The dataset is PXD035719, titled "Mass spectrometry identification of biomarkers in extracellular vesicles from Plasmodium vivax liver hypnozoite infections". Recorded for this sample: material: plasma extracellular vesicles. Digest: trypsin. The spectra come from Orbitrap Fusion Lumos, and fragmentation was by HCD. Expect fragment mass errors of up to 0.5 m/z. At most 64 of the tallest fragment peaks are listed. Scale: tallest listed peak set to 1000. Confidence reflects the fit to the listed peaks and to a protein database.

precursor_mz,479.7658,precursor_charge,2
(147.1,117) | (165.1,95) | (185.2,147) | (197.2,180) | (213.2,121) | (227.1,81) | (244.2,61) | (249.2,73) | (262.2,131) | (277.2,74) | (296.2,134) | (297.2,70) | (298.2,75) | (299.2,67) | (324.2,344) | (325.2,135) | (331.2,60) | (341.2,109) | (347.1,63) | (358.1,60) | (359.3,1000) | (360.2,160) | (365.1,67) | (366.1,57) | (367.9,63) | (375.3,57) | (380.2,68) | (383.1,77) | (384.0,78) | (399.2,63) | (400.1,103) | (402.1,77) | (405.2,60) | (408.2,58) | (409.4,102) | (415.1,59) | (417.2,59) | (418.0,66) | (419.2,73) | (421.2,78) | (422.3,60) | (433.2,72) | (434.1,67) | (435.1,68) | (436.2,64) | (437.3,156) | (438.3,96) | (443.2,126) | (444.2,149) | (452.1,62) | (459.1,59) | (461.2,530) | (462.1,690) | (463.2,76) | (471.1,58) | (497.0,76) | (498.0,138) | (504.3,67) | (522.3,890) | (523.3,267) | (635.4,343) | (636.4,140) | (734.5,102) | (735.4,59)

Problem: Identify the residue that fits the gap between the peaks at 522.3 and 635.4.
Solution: The interval measures 113.1 and matches leucine or isoleucine (L/I), residue mass 113.1.

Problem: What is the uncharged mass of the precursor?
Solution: By the relation M = (m/z − 1.00728) × 2, M is 957.517 Da.

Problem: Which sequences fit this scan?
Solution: (-17.03)-QIVLYPDK
Assignment confidence: 99%

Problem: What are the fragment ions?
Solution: 147.1 [y1], 197.2 [a2], 244.2 [y2-H2O], 262.2 [y2], 296.2 [a3], 324.2 [b3], 341.2 [y3-H2O], 359.3 [y3], 360.2 [y3 13C], 409.4 [a4], 437.3 [b4], 504.3 [y4-H2O], 522.3 [y4], 523.3 [y4 13C], 635.4 [y5], 636.4 [y5 13C], 734.5 [y6], 735.4 [y6 13C]

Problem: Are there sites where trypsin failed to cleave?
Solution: Zero missed sites.

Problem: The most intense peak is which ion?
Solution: At m/z 359.3: y3, corresponding to the last 3 residues (PDK), charge 1+.

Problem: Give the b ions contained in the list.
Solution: b3 and b4.

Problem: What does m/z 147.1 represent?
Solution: m/z: 147.1 | Ion: y1 | Description: the last residue (K), charge 1+